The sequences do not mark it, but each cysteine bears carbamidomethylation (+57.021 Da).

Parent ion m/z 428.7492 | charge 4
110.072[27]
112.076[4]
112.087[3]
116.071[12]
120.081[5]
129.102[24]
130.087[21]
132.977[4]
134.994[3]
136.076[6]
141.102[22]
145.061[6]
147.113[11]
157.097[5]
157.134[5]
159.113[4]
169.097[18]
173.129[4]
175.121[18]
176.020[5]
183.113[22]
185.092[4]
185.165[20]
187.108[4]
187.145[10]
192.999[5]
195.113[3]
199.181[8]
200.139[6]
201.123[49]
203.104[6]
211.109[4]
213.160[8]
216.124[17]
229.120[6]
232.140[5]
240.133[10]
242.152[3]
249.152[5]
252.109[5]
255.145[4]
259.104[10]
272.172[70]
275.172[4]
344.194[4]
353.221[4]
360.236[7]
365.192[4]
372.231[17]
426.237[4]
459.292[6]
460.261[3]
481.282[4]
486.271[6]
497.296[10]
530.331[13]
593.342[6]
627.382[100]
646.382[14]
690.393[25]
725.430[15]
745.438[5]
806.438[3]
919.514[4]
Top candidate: TTLLNHILTAHHGKR
Certainty: probable
Next best: none
Molecular formula: C75H126N26O20
Calculated mass: 1710.9642 Da
Neutral mass: 1710.968 Da
Ion assignments:
H immonium	110.07
R-NH3 immonium	112.09
y1	175.12
b2-H2O	185.09
b2	203.10
y4²⁺	249.15
y3	360.24
y8²⁺	460.26
y4	497.30
y12-NH3²⁺	690.39
y7	806.44
y8	919.51

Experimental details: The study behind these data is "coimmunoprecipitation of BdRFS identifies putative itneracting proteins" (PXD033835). Taxon: Brachypodium distachyon. Experimental condition: material: leaf; health: healthy; extract: co-immunoprecipitation eluate, in-gel trypsin digest. The proteins were cleaved with trypsin. The instrument in this experiment was Q Exactive HF. The software merged each recognised isotope cluster into one peak at charge 1.